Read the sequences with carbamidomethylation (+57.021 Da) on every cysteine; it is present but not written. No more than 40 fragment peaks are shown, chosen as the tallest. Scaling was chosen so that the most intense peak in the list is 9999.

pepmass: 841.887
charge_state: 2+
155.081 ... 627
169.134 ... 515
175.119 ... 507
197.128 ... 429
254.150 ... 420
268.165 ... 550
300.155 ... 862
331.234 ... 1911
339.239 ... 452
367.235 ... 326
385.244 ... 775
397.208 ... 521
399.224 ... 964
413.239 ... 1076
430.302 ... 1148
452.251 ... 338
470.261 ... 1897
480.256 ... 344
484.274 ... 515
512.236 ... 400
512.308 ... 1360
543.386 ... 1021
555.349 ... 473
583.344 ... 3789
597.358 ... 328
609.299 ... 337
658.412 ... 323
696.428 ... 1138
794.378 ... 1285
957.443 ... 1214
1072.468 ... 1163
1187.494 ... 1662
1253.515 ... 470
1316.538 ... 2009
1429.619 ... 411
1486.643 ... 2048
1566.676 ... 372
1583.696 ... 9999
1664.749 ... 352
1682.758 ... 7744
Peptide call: VPGLEDDYGQEAAYR
Est. probability: 99%
Modifications: none; Bonds covered: 11 of 14; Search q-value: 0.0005
Interpreted peaks:
| m/z | ion |
|---|---|
| 175.119 | y1 |
| 480.256 | y4 |
| 609.299 | y5 |
| 794.378 | y7 |
| 957.443 | y8 |
| 1072.468 | y9 |
| 1187.494 | y10 |
| 1316.538 | y11 |
| 1429.619 | y12 |
| 1486.643 | y13 |
| 1583.696 | y14 |
| 197.128 | b2 |
| 254.150 | b3 |
| 367.235 | b4 |
| 1566.676 | y14-NH3 |
| 169.134 | a2 |
| 339.239 | a4 |
| 1682.758 | precursor |
| 155.081 | int. PG |
| 268.165 | int. PGL |
| 300.155 | int. GLE |
| 397.208 | int. PGLE |
| 512.236 | int. PGLED |

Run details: Organism(s): Nicotiana benthamiana. Sample details: material: leaf nuclear fractions and isolated Cajal bodies; extract: fluorescence-activated sorted nuclei and particles, crosslink reversed; method: label-free, Orbitrap Exploris 480, top20 HCD; pooled peak list. Proteolysis: trypsin. Processing: isotope clusters collapsed and converted to charge 1; other peaks left as measured.